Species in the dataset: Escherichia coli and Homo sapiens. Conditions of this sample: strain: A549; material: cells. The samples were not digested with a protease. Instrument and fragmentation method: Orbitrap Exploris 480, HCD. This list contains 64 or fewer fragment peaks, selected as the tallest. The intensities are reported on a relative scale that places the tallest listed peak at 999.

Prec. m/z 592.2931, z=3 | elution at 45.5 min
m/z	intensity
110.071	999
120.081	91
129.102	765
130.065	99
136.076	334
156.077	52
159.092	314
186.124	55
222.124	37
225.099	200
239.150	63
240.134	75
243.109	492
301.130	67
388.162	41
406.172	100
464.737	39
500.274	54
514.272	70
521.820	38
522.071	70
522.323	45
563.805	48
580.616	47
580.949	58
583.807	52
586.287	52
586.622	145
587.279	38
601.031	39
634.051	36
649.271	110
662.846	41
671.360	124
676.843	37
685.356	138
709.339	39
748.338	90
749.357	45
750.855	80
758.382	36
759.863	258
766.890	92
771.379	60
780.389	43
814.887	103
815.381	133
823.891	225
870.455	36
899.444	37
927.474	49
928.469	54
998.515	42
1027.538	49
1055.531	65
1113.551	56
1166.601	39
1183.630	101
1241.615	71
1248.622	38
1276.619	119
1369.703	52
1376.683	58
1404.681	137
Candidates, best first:
* KQTGRPEMVVGWYHS - 0.99
Mods: none
Theoretical neutral mass: 1773.8621 Da
Explained intensity: 66%
Cleavages seen: 9 of 14
Precursor neutral mass: 1773.857 Da
Residues whose order the peaks leave open: G4-M8, H14-S15
Peak assignments: 110.07 imm H; 120.08 b2-H2O++; 136.08 imm Y; 159.09 imm W; 225.10 y2-H2O; 239.15 b2-H2O; 240.13 b2-NH3; 243.11 y2; 301.13 internal YH; 388.16 y3-H2O; 406.17 y3; 464.74 b8++; 514.27 b9++; 563.81 b10++; 583.81 b11-NH3++; 586.29 p-H2O+++; 586.62 p-NH3+++; 649.27 y5; 676.84 b12-NH3++; 685.36 b12++; 709.34 y12++; 748.34 y6; 750.86 y13-H2O++; 758.38 b13-NH3++; 759.86 y13++; 766.89 b13++; 814.89 y14-H2O++; 815.38 y14-NH3++; 823.89 y14++; 928.47 b8; 1027.54 b9; 1166.60 b11-NH3; 1183.63 b11; 1369.70 b12